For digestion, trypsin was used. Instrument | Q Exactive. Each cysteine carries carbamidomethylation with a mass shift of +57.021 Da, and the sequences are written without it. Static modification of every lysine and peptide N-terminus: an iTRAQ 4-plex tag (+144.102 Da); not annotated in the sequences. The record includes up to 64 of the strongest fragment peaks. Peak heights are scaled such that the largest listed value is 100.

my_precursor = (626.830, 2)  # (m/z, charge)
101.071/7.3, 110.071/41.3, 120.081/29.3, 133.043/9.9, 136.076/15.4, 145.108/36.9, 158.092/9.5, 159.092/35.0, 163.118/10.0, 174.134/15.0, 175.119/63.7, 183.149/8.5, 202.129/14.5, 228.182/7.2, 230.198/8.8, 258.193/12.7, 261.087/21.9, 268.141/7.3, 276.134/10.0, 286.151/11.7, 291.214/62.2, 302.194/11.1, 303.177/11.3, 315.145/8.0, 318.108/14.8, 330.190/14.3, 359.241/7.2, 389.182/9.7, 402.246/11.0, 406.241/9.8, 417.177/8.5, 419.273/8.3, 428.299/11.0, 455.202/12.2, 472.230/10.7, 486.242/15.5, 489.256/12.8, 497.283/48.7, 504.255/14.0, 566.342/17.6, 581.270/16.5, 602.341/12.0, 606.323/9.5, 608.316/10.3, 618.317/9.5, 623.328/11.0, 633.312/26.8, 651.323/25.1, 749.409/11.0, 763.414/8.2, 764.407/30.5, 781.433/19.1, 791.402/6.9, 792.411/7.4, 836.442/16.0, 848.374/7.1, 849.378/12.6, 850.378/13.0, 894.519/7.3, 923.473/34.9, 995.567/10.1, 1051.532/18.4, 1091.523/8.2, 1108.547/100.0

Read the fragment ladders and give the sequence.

Precursor: m/z 626.830; charge: 2+; neutral mass: 1251.645 Da.

y ladder (C-terminus first), start = water + proton (19.018):
y1 175.119: +156.101 = R
y2 303.177: +128.058 = Q
y3 489.256: +186.079 = W
y4 602.341: +113.085 = L/I
y5 749.409: +147.068 = F
y6 836.442: +87.033 = S
y7 923.473: +87.031 = S
y8 1051.532: +128.059 = Q
From: last y ion; to: whole peptide (MH+); difference: 201.12 = G with the terminal +144.10

b ions: N-terminus first, starting mass one proton (1.007):
b1 202.129: +201.122 = G with the terminal +144.10
b2 330.190: +128.061 = Q
b4 504.255: +174.065 = a gap consistent with S + S
b5 651.323: +147.068 = F
b6 764.407: +113.084 = L/I
From the last b ion to the whole peptide (MH+, less water): 470.24 = residues not identified by this step

The sequence assigned to this spectrum is GQSSFLWQR, and its computed mass is 1251.648 Da. The mass differences alone cannot distinguish L from I.

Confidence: confident, 99%
Ions assigned:
m/z 101.071: immonium Q
m/z 120.081: immonium F
m/z 145.108: cleaved tag
m/z 158.092: y1-NH3
m/z 159.092: immonium W
m/z 174.134: a1
m/z 175.119: y1
m/z 202.129: b1
m/z 286.151: y2-NH3
m/z 302.194: a2
m/z 303.177: y2
m/z 315.145: int. WQ
m/z 330.190: b2
m/z 472.230: y3-NH3
m/z 486.242: b4-H2O
m/z 489.256: y3
m/z 504.255: b4
m/z 602.341: y4
m/z 618.317: parent-NH3(2+)
m/z 623.328: a5
m/z 633.312: b5-H2O
m/z 651.323: b5
m/z 749.409: y5
m/z 764.407: b6
m/z 836.442: y6
m/z 923.473: y7
m/z 1051.532: y8